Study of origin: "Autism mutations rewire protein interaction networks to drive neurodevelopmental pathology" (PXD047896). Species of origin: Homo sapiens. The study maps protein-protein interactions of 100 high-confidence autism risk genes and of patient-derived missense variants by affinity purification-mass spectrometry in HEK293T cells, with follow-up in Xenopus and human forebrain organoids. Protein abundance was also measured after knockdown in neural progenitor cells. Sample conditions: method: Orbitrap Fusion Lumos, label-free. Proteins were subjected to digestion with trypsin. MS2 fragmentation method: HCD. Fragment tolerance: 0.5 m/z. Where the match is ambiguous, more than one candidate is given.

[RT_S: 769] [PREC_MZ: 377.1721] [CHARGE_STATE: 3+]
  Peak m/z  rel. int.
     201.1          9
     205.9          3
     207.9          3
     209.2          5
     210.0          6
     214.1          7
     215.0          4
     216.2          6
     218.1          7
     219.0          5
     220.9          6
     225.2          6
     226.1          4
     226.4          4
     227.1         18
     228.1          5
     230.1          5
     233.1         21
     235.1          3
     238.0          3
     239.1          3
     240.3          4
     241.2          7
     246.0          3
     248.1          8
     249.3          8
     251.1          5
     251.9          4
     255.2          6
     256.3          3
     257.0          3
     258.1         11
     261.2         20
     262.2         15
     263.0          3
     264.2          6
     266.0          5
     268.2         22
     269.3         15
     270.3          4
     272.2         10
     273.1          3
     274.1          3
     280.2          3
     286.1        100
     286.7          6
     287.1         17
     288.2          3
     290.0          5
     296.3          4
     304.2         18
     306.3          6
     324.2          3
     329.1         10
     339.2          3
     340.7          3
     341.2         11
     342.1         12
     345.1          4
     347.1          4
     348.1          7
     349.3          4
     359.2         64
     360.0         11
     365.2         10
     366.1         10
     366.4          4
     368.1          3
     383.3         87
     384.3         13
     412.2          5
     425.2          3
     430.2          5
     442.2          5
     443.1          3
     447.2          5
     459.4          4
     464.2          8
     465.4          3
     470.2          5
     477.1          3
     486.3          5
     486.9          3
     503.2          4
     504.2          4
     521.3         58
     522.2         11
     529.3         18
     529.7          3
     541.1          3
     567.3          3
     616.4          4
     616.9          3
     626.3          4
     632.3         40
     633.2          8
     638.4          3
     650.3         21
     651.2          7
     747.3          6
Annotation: [(304.2, "y2"), (464.2, "y3"), (521.3, "y4"), (261.2, "y4++"), (650.3, "y5"), (747.3, "y6"), (286.1, "b2"), (383.3, "b3"), (268.2, "b2-H2O"), (258.1, "a2"), (365.2, "b3-H2O or y6-H2O++"), (384.3, "b3 M+1"), (522.2, "y4 M+1"), (651.2, "y5 M+1")]
Interpretation: REPPEGC(cam)ER (confidence 98%)
Mods: carbamidomethylation on C7 | Chemical formula: C44H72N16O17S | Precursor error: -3.3 ppm | Share of listed intensity explained: 40% | Cleavages seen: 6 of 8 | Neutral mass: 1128.494 Da